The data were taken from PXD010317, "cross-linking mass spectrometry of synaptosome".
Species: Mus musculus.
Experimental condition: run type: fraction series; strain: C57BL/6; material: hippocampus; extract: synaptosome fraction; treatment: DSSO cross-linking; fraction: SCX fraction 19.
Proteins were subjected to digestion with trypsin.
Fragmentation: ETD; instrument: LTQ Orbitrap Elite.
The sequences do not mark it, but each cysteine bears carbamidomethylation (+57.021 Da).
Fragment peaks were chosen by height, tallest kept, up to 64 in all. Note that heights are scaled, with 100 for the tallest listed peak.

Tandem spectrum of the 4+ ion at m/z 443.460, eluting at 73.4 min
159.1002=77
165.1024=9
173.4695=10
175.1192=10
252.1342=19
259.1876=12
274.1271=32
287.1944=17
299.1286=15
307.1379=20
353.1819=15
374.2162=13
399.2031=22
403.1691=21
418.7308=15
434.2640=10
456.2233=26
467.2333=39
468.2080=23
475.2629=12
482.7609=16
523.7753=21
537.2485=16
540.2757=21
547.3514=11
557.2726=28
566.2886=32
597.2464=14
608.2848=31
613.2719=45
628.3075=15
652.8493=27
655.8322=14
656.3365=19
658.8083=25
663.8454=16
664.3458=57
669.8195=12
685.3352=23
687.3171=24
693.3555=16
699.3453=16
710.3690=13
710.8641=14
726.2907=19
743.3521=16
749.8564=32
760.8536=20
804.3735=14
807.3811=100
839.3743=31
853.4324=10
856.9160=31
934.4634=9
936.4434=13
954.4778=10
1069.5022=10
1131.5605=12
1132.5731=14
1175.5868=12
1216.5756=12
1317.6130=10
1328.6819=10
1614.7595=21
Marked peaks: 175.1192 [y1 +R] | 613.2719 [y5] | 159.1002 [z1 +R] | 274.1271 [z2 +D] | 403.1691 [z3 +E] | 597.2464 [z5 +HG] | 299.1286 [z5++] | 726.2907 [z6 +E] | 839.3743 [z7 +I] | 537.2485 [z9++ +HP] | 608.2848 [z11++ +AA] | 658.8083 [z12++ +T] | 687.3171 [z13++ +G] | 760.8536 [z14++ +F] | 804.3735 [z15++ +S] | 165.1024 [c1 +F] | 252.1342 [c2 +S] | 399.2031 [c3 +F] | 456.2233 [c4 +G] | 557.2726 [c5 +T] | 628.3075 [c6 +A] | 699.3453 [c7 +A] | 467.2333 [c9++ +HP] | 523.7753 [c10++ +I] | 1175.5868 [c11 +E] | 685.3352 [c13++ +HG] | 749.8564 [c14++ +E] | 1216.5756 [z11+H] | 1317.6130 [z12+H]
Candidate: FSFGTAAHPIEHGEDR (99%)
Elemental formula: C78H111N23O25
Theoretical neutral mass: 1769.8121 Da
Bonds covered: 13 of 15
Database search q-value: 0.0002
Organism: Mus musculus
Measured neutral mass: 1769.811 Da
Order not shown by the fragments: H8-P9, H12-G13